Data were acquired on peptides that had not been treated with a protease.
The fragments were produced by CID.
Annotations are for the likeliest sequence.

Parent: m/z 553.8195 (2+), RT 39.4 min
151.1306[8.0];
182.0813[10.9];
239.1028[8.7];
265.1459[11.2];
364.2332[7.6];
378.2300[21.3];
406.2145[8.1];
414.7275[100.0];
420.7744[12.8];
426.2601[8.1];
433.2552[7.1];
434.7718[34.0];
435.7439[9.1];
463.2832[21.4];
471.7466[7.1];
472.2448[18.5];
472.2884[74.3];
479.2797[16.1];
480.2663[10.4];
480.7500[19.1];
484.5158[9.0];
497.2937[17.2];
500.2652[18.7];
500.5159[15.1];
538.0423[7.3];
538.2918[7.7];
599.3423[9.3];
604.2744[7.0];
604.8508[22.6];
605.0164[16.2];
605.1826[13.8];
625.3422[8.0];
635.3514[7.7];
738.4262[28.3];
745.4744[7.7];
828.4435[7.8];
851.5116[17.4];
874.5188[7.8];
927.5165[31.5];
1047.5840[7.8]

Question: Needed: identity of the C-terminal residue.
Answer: Tyrosine, written Y.

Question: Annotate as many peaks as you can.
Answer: 182.0813 y1 | 239.1028 y2 | 265.1459 b4²⁺ | 378.2300 b6²⁺ | 426.2601 b7-NH3²⁺ | 434.7718 b7²⁺ | 463.2832 b8²⁺ | 625.3422 b5-NH3 | 738.4262 b6-NH3 | 851.5116 b7-NH3

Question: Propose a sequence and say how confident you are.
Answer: RRSEILLGY
Reliability: 0.99
Runners-up: -

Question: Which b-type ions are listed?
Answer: b4, b6, b7 and b8.

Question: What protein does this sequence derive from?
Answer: Mitoguardin 2 (MIGA2, Q7L4E1), residues 559 to 567.

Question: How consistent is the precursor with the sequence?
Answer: Calc. m/z 553.8195, error 0.0 ppm.

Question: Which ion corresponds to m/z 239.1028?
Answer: You are looking at y2 at m/z 239.1028, which corresponds to the last 2 residues (GY), charge 1+.